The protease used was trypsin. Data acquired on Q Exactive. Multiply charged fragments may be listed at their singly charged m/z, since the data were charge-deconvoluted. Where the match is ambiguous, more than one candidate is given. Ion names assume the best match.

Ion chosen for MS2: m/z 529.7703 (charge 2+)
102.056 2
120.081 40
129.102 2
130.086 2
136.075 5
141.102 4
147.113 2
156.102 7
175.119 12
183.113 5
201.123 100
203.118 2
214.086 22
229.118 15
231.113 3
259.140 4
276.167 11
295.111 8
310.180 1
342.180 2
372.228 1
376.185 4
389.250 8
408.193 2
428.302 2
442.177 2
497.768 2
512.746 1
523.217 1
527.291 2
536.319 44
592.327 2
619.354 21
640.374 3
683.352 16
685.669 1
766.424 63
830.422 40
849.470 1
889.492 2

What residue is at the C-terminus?
R, arginine.

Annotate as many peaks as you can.
y1 at 175.119 | y2 at 276.167 | y3 at 389.250 | y4 at 536.319 | y5 at 683.352 | y5^2 at 342.180 | y6 at 830.422 | b2 at 229.118 | b3 at 376.185 | b4 at 523.217 | y2-NH3 at 259.140 | y3-NH3 at 372.228 | y5-CH4SO at 619.354 | y5-CH4SO^2 at 310.180 | y6-CH4SO at 766.424 | a2 at 201.123 | p-CH4SO^2 at 497.768 | int. FM(+15.99) at 295.111 | int. IFM(+15.99) at 408.193 | int. FM(+15.99)F at 442.177 | imm. F at 120.081

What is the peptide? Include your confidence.
DIFM(+15.99)FITR - secure, 99%

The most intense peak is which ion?
The peak at m/z 201.123 is assigned to a2, which represents the first 2 residues (DI), charge 1+, minus CO.